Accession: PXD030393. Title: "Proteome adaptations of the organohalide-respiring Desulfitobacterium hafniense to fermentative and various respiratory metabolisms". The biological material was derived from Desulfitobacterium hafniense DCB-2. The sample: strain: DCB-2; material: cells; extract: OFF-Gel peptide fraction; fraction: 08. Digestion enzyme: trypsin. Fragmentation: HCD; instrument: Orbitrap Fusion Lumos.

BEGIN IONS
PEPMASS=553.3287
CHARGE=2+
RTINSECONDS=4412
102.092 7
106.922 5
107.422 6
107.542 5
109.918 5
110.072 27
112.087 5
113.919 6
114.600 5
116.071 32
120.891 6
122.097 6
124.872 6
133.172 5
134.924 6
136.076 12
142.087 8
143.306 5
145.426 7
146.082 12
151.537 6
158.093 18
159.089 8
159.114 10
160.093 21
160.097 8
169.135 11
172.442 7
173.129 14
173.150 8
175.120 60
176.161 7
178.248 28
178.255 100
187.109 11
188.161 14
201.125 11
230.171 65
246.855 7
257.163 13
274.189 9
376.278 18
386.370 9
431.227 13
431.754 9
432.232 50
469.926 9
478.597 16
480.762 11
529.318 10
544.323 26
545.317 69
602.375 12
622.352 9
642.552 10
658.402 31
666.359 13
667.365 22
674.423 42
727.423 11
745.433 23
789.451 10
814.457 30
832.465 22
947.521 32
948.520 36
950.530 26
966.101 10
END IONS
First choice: (tmt)-SDLISSVR
Reliability: 0.99
Monoisotopic mass: 1104.6342 Da | Precursor mass error: +7.8 ppm | Cleavages seen: 7 of 7 | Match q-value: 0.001 | Protein: DUF1156 domain-containing protein (Dhaf_0638, B8FV57) | Location: 389-396 | Organism: Desulfitobacterium hafniense | Neutral mass: 1104.643 Da | Cleavage: one end was not made by the enzyme | Order taken from the database: none
Labelled peaks:
* 112.087 = immonium R-17
* 158.093 = y1-17
* 175.120 = y1
* 230.171 = intact tag
* 257.163 = y2-17
* 274.189 = y2
* 431.227 = y4-17
* 432.232 = b2
* 544.323 = p-18^2+
* 545.317 = b3
* 658.402 = b4
* 674.423 = y6
* 727.423 = b5-18
* 745.433 = b5
* 789.451 = y7
* 814.457 = b6-18
* 832.465 = b6